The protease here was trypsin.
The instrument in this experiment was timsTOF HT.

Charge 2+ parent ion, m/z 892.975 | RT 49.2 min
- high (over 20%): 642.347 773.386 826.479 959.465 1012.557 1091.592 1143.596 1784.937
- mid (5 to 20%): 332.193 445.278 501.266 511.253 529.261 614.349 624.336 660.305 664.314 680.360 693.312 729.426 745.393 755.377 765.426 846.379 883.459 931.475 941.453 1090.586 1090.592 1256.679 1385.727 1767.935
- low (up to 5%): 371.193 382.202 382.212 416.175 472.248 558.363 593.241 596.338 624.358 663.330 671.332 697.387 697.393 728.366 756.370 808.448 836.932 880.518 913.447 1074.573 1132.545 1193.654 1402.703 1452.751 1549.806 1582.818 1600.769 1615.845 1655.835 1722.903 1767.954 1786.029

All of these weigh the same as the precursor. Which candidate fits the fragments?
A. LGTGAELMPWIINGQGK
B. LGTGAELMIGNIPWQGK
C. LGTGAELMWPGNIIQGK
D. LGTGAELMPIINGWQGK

The peptide is LGTGAELMWPGNIIQGK (C). b and y ion matches: 9 for A, 8 for B, 13 for C and 8 for D.

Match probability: 99%
Fragment ions: 332.193 = y3, 445.278 = y4, 558.363 = y5, 729.426 = y7, 826.479 = y8, 1012.557 = y9, 1143.596 = y10, 1256.679 = y11, 1385.727 = y12, 529.261 = b6, 642.347 = b7, 773.386 = b8, 959.465 = b9, 382.212 = b5-H2O, 511.253 = b6-H2O, 624.336 = b7-H2O, 755.377 = b8-H2O, 941.453 = b9-H2O, 501.266 = a6, 614.349 = a7, 745.393 = a8, 931.475 = a9, 1784.937 = precursor, 371.193 = internal-GAEL